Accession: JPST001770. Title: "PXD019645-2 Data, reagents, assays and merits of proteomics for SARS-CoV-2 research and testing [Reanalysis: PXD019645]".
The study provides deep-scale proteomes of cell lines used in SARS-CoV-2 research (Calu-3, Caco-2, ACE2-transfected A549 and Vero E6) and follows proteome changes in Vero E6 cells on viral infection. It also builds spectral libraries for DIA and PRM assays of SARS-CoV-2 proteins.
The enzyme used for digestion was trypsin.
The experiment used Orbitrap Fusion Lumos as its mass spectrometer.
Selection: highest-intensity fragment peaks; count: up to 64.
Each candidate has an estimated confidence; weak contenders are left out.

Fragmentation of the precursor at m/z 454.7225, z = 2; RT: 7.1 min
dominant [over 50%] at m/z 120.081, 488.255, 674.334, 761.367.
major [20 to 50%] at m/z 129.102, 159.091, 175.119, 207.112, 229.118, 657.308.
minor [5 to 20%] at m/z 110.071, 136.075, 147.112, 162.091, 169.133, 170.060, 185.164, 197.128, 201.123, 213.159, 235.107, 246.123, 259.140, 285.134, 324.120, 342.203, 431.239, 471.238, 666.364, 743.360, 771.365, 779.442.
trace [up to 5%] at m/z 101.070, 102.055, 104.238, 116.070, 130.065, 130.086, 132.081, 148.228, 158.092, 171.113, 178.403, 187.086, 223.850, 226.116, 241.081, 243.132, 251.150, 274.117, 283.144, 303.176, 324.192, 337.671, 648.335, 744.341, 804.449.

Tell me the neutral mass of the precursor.
The neutral mass is 907.430 Da, from (m/z − 1.00728) × 2.

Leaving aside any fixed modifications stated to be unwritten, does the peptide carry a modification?
No modifications to list.

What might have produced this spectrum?
FSWGQQR
Reliability: 99%

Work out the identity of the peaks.
ion	m/z
Imm-Q	101.070
Imm-F	120.081
y1-NH3	158.092
Imm-W	159.091
y1	175.119
a2	207.112
b2	235.107
int. SW-CO	246.123
int. SW	274.117
y2	303.176
y5^2	337.671
y3	431.239
y4	488.255
y5-NH3	657.308
y5	674.334
y6-H2O	743.360
y6-NH3	744.341
y6	761.367